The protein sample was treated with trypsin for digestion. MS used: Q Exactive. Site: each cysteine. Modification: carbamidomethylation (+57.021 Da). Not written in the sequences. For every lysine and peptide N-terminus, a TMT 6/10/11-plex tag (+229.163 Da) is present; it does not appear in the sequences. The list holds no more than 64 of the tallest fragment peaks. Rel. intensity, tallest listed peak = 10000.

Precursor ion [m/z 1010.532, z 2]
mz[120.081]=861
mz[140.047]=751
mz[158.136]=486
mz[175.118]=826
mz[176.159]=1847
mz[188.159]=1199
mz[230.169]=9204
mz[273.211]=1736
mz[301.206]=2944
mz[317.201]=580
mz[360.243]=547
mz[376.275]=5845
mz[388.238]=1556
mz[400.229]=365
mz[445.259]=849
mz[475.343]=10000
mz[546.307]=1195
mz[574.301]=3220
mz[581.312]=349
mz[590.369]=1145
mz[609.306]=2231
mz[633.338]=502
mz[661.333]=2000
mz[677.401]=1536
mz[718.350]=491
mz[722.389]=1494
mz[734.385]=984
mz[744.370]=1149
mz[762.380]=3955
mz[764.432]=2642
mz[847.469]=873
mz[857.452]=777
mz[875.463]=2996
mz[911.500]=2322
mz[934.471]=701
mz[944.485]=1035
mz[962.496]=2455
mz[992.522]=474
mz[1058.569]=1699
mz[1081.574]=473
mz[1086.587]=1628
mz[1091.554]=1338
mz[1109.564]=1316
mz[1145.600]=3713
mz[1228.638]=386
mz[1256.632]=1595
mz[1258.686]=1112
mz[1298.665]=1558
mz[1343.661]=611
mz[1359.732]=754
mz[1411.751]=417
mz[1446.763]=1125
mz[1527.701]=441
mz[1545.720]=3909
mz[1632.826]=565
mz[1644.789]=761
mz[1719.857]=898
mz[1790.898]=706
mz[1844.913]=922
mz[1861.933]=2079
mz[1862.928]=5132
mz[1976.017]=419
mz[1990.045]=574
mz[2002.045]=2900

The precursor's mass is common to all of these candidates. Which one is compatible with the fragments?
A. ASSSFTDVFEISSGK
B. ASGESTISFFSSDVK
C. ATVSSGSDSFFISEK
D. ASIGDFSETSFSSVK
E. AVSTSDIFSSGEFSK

Answer: B

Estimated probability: 0.99
Annotation: {"475.343": "y2", "230.169": "intact tag", "376.275": "y1", "762.380": "b6", "1545.720": "b13", "1145.600": "y8", "574.301": "b4", "875.463": "b7", "301.206": "b1", "764.432": "y5", "962.496": "b8", "911.500": "y6", "661.333": "b5", "273.211": "a1", "1058.569": "y7", "1256.632": "b10", "388.238": "b2", "677.401": "y4", "1091.554": "b9-H2O", "1109.564": "b9", "546.307": "a4", "744.370": "b6-H2O", "590.369": "y3", "1446.763": "y11", "1258.686": "y9", "944.485": "b8-H2O", "734.385": "a6", "1719.857": "y14", "847.469": "a7", "120.081": "immonium F", "445.259": "b3", "857.452": "b7-H2O", "1644.789": "b14", "1359.732": "y10", "1343.661": "b11", "1632.826": "y13", "360.243": "a2", "633.338": "a5", "1081.574": "a9", "1527.701": "b13-H2O", "1228.638": "a10"}